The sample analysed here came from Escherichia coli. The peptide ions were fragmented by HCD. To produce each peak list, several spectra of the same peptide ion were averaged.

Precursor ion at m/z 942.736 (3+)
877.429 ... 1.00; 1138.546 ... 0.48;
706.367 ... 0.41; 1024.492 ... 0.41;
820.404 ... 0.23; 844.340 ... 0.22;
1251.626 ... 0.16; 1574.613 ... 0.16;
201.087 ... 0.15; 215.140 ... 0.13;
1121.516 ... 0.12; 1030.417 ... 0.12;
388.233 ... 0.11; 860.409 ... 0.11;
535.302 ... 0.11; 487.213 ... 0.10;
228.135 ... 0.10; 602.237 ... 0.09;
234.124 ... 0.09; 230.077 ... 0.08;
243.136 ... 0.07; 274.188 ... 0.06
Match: YWHDGGQWN(deam)DDAELNFGNGNFNVR (99%)
Chemical formula: C125H164N36O41
Calculated monoisotopic mass: 2825.1855 Da
Explained intensity: 95%
Bonds covered: 13 of 23
From protein: Nucleoside-specific channel-forming protein Tsx (tsx, P0A927)
Stretches of unproven order: Y1-H3, G5-Q7, N9-E13, G19-N20, V23-R24
Fragment ions: 201.09 [int(AE)]; 215.14 [int(EL-CO)]; 228.14 [int(LN)]; 230.08 [int(DGG)]; 243.14 [int(EL)]; 274.19 [y2]; 388.23 [y3]; 487.21 [b3]; 535.30 [y4]; 602.24 [b4]; 706.37 [y6]; 820.40 [y7]; 844.34 [b7]; 860.41 [y8-NH3]; 877.43 [y8]; 1024.49 [y9]; 1030.42 [b8]; 1121.52 [y10-NH3]; 1138.55 [y10]; 1251.63 [y11]